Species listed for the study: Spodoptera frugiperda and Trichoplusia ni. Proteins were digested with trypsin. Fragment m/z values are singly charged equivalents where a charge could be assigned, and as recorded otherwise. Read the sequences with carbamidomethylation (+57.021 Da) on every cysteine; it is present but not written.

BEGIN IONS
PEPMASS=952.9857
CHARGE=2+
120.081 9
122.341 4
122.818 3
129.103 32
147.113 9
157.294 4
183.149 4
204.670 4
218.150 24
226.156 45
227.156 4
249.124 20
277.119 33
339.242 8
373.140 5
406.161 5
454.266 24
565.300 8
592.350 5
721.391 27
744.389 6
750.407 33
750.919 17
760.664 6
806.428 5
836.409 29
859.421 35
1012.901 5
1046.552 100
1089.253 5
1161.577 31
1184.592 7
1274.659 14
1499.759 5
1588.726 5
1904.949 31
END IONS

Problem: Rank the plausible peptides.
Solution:
- FEEPKLDPIN[Deamidated]EQFVAK (confidence 99%)

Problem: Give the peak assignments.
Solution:
ion	m/z
immonium F	120.081
y1-H2O	129.103
y1	147.113
y2	218.150
int. PK	226.156
int. PK iso1	227.156
a2	249.124
b2	277.119
int. PKL	339.242
b3	406.161
int. PKLD	454.266
y5	592.350
y6	721.391
b6	744.389
y13^2	750.407
y14-NH3^2	806.428
y7	836.409
b7	859.421
y9	1046.552
y10	1161.577
b10	1184.592
y11	1274.659